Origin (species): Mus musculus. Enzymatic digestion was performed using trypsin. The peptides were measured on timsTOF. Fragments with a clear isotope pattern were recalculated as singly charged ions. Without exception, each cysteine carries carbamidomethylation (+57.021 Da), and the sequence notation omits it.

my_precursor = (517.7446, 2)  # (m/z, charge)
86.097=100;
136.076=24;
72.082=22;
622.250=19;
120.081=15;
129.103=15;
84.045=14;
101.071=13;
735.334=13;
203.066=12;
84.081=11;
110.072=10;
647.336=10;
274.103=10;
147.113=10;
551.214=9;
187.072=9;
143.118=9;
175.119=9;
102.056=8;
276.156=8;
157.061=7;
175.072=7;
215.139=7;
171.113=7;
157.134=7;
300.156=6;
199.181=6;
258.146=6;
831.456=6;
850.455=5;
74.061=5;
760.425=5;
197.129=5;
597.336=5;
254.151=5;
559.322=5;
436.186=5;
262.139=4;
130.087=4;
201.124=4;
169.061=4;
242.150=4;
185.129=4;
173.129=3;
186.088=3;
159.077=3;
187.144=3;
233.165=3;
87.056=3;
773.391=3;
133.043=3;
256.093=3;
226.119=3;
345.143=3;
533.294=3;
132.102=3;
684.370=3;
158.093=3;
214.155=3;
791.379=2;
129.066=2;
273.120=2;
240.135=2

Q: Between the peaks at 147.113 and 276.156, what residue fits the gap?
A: The gap is 129.043, which matches glutamate (E), residue mass 129.043.

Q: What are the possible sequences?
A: EGILADCEK 99%

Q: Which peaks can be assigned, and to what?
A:
84.045: Imm-E-H2O
84.081: Imm-K-NH3
86.097: Imm-L/I
102.056: a1
129.103: y1-H2O
130.087: y1-NH3
133.043: Imm-C(cam)
147.113: y1
159.077: a2
169.061: b2-H2O
187.072: b2
258.146: y2-H2O
276.156: y2
300.156: b3
436.186: y3
551.214: y4
622.250: y5
735.334: y6

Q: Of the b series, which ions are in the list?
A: b2 and b3.

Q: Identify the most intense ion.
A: The signal at m/z 86.097 is annotated Imm-L/I: the immonium ion of leucine or isoleucine.

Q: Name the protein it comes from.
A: Solute carrier family 7 member 14 (Slc7a14, Q8BXR1), residues 453 to 461.

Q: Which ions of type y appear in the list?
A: y1, y2, y3, y4, y5 and y6.